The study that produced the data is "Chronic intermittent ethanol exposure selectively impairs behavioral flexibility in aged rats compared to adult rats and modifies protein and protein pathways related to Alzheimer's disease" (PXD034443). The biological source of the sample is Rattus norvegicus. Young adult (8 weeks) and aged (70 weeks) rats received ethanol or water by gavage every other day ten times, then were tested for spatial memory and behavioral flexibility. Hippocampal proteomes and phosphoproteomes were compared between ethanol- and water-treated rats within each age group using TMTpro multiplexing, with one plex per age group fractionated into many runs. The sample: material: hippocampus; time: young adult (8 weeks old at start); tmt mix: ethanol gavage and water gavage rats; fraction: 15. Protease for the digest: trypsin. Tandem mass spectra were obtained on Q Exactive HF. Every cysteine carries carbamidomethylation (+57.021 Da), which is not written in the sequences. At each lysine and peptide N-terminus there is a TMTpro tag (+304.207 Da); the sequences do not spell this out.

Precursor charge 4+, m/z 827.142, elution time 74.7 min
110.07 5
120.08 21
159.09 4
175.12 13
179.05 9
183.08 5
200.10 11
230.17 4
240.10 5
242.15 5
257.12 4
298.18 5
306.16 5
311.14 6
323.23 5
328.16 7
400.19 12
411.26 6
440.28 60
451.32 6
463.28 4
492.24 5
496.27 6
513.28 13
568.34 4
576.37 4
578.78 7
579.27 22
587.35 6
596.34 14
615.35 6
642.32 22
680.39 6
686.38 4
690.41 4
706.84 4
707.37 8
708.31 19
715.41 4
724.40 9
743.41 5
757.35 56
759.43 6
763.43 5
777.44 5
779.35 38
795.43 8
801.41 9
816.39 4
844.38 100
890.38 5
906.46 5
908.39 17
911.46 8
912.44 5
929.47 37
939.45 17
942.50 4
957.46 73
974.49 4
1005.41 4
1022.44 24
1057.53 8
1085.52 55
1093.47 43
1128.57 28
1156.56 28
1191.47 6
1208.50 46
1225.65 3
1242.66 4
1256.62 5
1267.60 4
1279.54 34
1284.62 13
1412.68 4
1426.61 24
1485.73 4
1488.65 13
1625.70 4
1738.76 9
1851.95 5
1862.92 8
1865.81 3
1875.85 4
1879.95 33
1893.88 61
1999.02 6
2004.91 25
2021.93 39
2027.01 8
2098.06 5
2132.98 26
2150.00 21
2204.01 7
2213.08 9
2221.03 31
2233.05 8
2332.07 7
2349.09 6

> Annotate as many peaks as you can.
m/z 175.12: y_1 +R
m/z 306.16: y_2 +M
m/z 492.24: y_3 +W
m/z 579.27: y_4 +S
m/z 708.31: y_5 +E
m/z 779.35: y_6 +A
m/z 908.39: y_7 +E
m/z 1022.44: y_8 +N
m/z 1093.47: y_9 +A
m/z 1208.50: y_10 +D
m/z 1279.54: y_11 +A
m/z 1426.61: y_12 +F
m/z 1879.95: b_13
m/z 2027.01: b_14 +F
m/z 2098.06: b_15 +A
m/z 2213.08: b_16 +D
m/z 890.38: y_7-H2O
m/z 1005.41: y_8-NH3
m/z 1191.47: y_10-NH3
m/z 686.38: b_3-H2O
m/z 1862.92: b_13-NH3
m/z 1851.95: a_13
m/z 1999.02: a_14
m/z 328.16: int. QAQ
m/z 120.08: imm. F
m/z 159.09: imm. W

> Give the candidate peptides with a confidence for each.
RQDLEDSLQAQQYFADANEAESWMR
How sure: confident

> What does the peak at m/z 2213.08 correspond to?
m/z 2213.08 is labelled b_16, which refers to the first 16 residues (RQDLEDSLQAQQYFAD), charge 1+.

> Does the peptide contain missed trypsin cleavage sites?
Yes: after R1 (1 in all).